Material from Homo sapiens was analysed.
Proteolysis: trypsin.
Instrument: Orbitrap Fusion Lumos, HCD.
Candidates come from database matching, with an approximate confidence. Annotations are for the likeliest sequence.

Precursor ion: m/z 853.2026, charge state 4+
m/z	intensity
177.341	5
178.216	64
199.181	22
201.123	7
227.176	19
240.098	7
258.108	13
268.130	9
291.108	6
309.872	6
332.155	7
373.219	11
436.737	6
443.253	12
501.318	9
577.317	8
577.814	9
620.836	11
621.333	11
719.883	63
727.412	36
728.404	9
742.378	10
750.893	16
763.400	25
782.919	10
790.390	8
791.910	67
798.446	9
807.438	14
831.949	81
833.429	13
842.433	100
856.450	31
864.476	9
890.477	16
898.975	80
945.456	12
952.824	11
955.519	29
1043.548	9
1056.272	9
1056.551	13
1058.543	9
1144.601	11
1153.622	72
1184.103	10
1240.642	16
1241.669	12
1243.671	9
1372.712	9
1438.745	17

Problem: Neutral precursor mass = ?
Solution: With 1.00728 as the proton mass, (m/z − 1.00728) × 4 = 3408.781 Da.

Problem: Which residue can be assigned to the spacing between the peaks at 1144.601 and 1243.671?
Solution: The residue matching the gap of 99.070 is valine (V), residue mass 99.068.

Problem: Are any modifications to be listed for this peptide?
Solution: Yes, as follows: a diglycine remnant of ubiquitin on K6.

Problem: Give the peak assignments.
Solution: {"373.219": "y3+", "501.318": "y4+", "727.412": "y6+", "856.450": "y7+", "955.519": "y8+", "1056.551": "y9+", "1153.622": "y10+", "577.317": "y10++", "1240.642": "y11+", "620.836": "y11++", "1438.745": "y13+", "719.883": "y13++", "763.400": "y14++", "791.910": "y15++", "842.433": "y16++", "898.975": "y17++", "1184.103": "y22++", "833.429": "y23+++", "227.176": "b2+", "443.253": "b4+", "1043.548": "b8+", "1144.601": "b9+", "1243.671": "b10+", "1372.712": "b11+", "750.893": "b12++", "807.438": "b13++", "890.477": "y17-NH3++", "742.378": "b12-NH3++", "199.181": "a2+", "201.123": "SL internal", "240.098": "EQ-H2O internal", "258.108": "EQ internal", "577.814": "y10++ isotope", "621.333": "y11++ isotope"}

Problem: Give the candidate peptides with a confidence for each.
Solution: ILESLK(+114.04)NMTVEQLLTGSPTSPTVEPEKPTR
Chance of being right: 99%

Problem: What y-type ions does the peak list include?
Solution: y3, y4, y6, y7, y8, y9, y10, y11, y13, y14, y15, y16, y17, y22 and y23.